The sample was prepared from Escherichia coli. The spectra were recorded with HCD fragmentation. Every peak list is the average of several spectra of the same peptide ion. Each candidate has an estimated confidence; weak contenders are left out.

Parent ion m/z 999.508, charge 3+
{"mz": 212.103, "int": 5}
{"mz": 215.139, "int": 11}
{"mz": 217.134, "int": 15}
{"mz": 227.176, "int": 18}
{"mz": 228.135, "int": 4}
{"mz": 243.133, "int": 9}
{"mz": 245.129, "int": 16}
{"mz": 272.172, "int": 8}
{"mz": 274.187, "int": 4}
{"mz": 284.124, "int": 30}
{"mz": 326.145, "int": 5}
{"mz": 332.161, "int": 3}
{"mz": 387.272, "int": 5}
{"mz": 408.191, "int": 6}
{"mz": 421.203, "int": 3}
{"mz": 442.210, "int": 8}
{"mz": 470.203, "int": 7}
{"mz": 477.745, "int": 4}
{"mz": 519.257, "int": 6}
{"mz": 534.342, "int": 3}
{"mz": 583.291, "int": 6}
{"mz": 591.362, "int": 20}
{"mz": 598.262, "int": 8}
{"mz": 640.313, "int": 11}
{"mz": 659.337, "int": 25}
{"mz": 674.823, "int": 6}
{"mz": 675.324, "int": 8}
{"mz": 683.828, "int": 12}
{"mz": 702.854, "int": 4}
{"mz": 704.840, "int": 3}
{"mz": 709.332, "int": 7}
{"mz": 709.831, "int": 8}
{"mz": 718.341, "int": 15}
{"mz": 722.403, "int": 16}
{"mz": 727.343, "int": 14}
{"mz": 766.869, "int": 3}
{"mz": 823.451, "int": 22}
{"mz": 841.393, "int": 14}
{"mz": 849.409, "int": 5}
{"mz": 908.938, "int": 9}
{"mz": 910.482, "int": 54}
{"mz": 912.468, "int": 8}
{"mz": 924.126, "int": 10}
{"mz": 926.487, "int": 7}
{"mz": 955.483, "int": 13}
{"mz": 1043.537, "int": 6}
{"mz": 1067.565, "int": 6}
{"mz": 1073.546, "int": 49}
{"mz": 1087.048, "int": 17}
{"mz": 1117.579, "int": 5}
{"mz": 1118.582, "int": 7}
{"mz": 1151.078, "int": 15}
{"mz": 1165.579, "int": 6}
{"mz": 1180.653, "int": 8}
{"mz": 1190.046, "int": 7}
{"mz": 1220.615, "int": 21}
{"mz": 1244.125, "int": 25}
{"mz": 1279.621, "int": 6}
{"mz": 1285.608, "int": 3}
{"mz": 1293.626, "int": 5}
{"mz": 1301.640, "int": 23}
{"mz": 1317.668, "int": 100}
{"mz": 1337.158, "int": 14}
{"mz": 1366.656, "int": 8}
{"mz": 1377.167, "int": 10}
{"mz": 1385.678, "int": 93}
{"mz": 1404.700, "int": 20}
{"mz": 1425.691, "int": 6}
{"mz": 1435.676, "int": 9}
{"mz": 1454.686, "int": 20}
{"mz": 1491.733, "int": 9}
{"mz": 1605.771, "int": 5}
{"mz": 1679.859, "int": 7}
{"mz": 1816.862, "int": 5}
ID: LIPADWQSRLPNNSSPFYSTMGFLVR
Conf.: 99%
Explained intensity: 72%
Source protein: Thiosulfate-binding protein (cysP, P16700)
Ions assigned: y_2 +VR (274.187), y_3 +L (387.272), y_4 +F (534.342), y_5 +G (591.362), y_6 +M (722.403), y_7 +T (823.451), y_8 +S (910.482), y_9 +Y (1073.546), y_10 +F (1220.615), y_11 +P (1317.668), y_11++ (659.337), y_12 +S (1404.700), y_12++ (702.854), y_13 +S (1491.733), y_14 +N (1605.771), y_16 +PN (1816.862), y_16++ (908.938), y_18++ +RL (1043.537), y_19++ +S (1087.048), y_20++ +Q (1151.078), y_21++ +W (1244.125), y_22++ +D (1301.640), y_23++ +A (1337.158), y_24++ +P (1385.678), y_24+++ (924.126), b_2 +LI (227.176), b_9 (1067.565), b_10 +L (1180.653), b_15 (1679.859), y_24-NH3++ (1377.167), internal-PN (212.103), internal-PF-CO (217.134), internal-PF (245.129), internal-PAD (284.124), internal-PNN (326.145), internal-SPF (332.161), internal-PFY (408.191), internal-PADW (470.203), internal-PADWQ (598.262)